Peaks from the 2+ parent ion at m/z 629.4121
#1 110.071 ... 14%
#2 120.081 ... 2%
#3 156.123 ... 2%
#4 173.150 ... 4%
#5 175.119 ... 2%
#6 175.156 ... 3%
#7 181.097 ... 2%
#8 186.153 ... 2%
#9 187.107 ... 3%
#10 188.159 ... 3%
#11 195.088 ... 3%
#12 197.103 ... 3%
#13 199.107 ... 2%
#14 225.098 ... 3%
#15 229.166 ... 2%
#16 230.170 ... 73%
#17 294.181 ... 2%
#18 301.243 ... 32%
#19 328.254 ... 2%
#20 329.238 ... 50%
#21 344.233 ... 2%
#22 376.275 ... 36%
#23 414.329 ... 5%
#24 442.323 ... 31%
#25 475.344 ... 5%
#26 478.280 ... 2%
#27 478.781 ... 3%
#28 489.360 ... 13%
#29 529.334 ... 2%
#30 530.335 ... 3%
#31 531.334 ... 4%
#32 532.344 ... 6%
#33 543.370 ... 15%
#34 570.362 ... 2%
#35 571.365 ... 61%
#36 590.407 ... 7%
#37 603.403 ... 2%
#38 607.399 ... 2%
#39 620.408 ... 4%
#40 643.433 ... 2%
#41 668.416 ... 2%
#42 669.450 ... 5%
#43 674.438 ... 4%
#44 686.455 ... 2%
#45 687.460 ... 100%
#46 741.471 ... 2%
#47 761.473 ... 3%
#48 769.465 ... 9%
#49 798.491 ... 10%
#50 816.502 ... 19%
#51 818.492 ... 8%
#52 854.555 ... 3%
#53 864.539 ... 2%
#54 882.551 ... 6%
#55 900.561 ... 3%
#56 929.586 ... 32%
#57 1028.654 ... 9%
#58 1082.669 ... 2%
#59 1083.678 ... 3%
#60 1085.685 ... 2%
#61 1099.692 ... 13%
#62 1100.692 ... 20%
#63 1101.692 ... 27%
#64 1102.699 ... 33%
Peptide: [+229.1629]-VLEPTLK[+229.1629], probability 99%
Chemical formula: C53[13C]8H106N10[15N]2O15 | Calculated monoisotopic mass: 1256.8110 Da | Precursor error: -1.1 ppm | Cleavages seen: 6 of 6 | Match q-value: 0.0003 | Protein match: Vitamin D-binding protein (Gc, P21614) | Protein positions: 364-370 | Observed mass: 1256.810 Da
Identified fragments: 376.275 (y1 +K[+229.1629]), 489.360 (y2 +L), 590.407 (y3 +T), 687.460 (y4 +P), 344.233 (y4++), 816.502 (y5 +E), 929.586 (y6 +L), 329.238 (b1 +[+229.1629]-V), 442.323 (b2 +L), 571.365 (b3 +E), 668.416 (b4 +P), 769.465 (b5 +T), 882.551 (b6 +L), 669.450 (y4-H2O), 798.491 (y5-H2O), 864.539 (b6-H2O), 301.243 (a1), 414.329 (a2), 543.370 (a3), 741.471 (a5), 854.555 (a6), 620.408 (p-H2O++), 181.097 (internal PT-H2O), 199.107 (internal PT), 230.170 (intact tag)

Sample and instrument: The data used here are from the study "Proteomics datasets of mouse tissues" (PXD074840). Sample: Mus musculus. Sample conditions: strain: C57BL/6N; sex: male and female mixed in TMT set. Digested with trypsin. Mass spectrometer: Orbitrap Exploris 240. Fragmentation method: HCD.